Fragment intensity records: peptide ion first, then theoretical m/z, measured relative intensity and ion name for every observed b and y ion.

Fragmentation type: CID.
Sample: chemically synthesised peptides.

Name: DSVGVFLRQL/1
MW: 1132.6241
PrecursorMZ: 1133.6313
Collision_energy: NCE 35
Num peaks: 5
832.504 1 y7
874.478 8 b8
931.572 1 y8
1002.537 5 b9
1018.604 100 y9

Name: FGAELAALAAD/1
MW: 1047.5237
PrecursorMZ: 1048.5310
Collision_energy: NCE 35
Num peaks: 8
518.261 2 b5
531.277 3 y6
589.298 7 b6
644.361 3 y7
660.335 20 b7
773.419 54 b8
844.441 100 y9
915.493 95 b10

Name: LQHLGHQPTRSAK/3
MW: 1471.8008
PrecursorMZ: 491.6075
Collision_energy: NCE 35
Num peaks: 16
242.150 8 b2
330.195 3 y6++
343.690 2 b6++
379.209 5 b3
394.225 3 y7++
407.720 14 b7++
462.754 1 y8++
547.807 15 y10++
549.314 2 b5
616.336 100 y11++
659.383 19 y6
663.855 3 b12++
680.366 3 y12++
686.373 6 b6
787.442 1 y7
814.432 1 b7

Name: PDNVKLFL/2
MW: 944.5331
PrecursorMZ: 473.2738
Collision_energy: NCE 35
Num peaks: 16
213.087 33 b2
260.678 25 y4++
277.650 1 b5++
279.170 51 y2
327.130 26 b3
334.192 4 b6++
392.254 8 y3
407.727 100 b7++
426.198 43 b4
520.349 40 y4
554.293 24 b5
619.418 19 y5
667.377 48 b6
733.461 71 y6
814.446 48 b7
848.488 37 y7

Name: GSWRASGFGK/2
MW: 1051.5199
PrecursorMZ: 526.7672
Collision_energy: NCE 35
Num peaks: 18
204.134 29 y2
351.203 13 y3
361.701 4 y7++
408.224 22 y4
425.204 2 b8++
453.714 5 b9++
454.741 31 y8++
487.241 19 b4
495.256 20 y5
498.257 12 y9++
558.278 11 b5
566.293 24 y6
645.310 22 b6
702.332 26 b7
722.394 9 y7
849.400 100 b8
906.422 81 b9
908.474 6 y8

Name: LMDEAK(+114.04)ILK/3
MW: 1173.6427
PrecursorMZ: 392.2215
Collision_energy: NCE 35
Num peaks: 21
130.602 5 y2++
147.113 13 y1
245.132 17 b2
260.197 17 y2
308.213 4 y4++
343.732 5 y5++
360.159 5 b3
373.281 80 y3
401.692 3 b6++
408.253 7 y6++
458.234 4 b7++
465.766 62 y7++
489.201 5 b4
514.776 2 b8++
531.287 100 y8++
560.238 7 b5
615.419 5 y4
686.456 7 y5
802.376 3 b6
815.499 1 y6
915.460 5 b7

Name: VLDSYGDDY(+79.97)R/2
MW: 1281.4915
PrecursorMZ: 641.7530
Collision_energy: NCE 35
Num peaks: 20
213.160 12 b2
328.187 13 b3
415.219 11 b4
418.149 38 y2
434.647 3 y6++
478.163 1 y7++
533.176 14 y3
535.677 12 y8++
578.282 31 b5
592.219 25 y9++
635.304 2 b6
648.203 3 y4
705.224 100 y5
750.330 5 b7
865.357 24 b8
868.287 34 y6
955.319 28 y7
1070.346 84 y8
1108.387 2 b9
1183.430 2 y9

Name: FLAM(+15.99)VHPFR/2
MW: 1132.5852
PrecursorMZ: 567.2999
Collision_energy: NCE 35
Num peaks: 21
175.119 5 y1
261.160 14 b2
278.653 1 y4++
322.187 5 y2
328.187 1 y5++
332.197 9 b3
401.705 11 y6++
419.240 100 y3
437.224 74 y7++
479.232 10 b4
480.244 5 b8++
493.766 16 y8++
556.299 60 y4
578.301 7 b5
655.367 24 y5
715.360 72 b6
802.403 12 y6
812.412 3 b7
873.440 39 y7
959.481 9 b8
986.524 4 y8

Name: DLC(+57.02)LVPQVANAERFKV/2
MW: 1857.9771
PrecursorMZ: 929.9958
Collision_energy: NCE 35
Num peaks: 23
389.149 15 b3
393.250 1 y3
502.233 15 b4
549.351 4 y4
601.301 11 b5
629.849 12 y11++
678.393 2 y5
679.383 4 y12++
735.925 2 y13++
749.430 2 y6
807.409 1 b14++
815.940 7 y14++
863.473 6 y7
871.456 3 b15++
872.482 22 y15++
934.510 2 y8
1033.579 3 y9
1161.637 1 y10
1258.690 100 y11
1357.759 6 y12
1466.742 2 b13
1470.843 1 y13
1613.810 1 b14

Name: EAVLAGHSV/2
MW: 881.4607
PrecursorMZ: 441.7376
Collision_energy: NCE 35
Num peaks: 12
201.087 7 b2
292.164 6 y6++
300.155 11 b3
342.177 15 y3
383.198 3 b8++
399.199 100 y4
413.239 8 b4
470.236 100 y5
484.277 11 b5
583.320 42 y6
682.388 9 y7
765.389 1 b8